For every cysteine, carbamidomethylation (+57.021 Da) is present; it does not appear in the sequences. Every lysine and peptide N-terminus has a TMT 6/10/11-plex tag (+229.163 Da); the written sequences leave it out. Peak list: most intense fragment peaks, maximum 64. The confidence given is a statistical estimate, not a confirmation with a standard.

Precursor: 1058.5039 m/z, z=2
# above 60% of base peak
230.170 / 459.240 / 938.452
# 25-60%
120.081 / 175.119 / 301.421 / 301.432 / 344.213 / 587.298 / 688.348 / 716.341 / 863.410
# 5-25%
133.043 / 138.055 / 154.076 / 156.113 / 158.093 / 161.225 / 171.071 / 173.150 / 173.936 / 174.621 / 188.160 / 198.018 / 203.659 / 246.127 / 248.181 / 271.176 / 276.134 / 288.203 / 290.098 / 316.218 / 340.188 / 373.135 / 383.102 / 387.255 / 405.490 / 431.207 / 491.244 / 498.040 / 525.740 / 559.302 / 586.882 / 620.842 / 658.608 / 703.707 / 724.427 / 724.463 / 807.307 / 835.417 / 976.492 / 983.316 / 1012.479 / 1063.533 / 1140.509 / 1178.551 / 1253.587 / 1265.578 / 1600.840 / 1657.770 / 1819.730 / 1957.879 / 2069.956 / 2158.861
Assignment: NDQEFISDSFQQCLR
Posterior probability: 0.99
Also possible: n/a
Mods: only the fixed ones
Calculated monoisotopic mass: 2114.9894 Da
Share of listed intensity explained: 69%
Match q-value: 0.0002
Source protein: Activating signal cointegrator 1 (Trip4, Q9QXN3)
Protein positions: 74-88
Taxon: Mus musculus
Interpreted peaks: {"immonium F": 120.081, "immonium C(cam)": 133.043, "y(1)-NH3": 158.093, "y(1)": 175.119, "tag ion": 230.170, "y(2)-NH3": 271.176, "int(FQ)": 276.134, "y(2)": 288.203, "int(SDS)": 290.098, "a(1)": 316.218, "b(1)": 344.213, "int(DQE)": 373.135, "y(3)-NH3": 431.207, "b(2)": 459.240, "a(3)": 559.302, "b(3)": 587.298, "a(4)": 688.348, "b(4)": 716.341, "a(5)": 835.417, "b(5)": 863.410, "y(7)": 938.452, "b(6)": 976.492, "b(7)": 1063.533, "y(9)": 1140.509, "b(8)": 1178.551, "y(10)": 1253.587, "b(9)": 1265.578, "y(13)": 1657.770}

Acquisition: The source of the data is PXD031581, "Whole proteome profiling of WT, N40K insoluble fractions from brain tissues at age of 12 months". The biological source of the sample is Mus musculus. Experimental condition: run type: fraction series; material: hippocampus; time: 12 months of age; extract: RIPA-insoluble fraction (8 M urea, 2% SDS); tmt mix: wild type and N40K transgenic; fraction: 30. Digestion of the proteins employed trypsin. Which instrument and fragmentation? Q Exactive HF and HCD.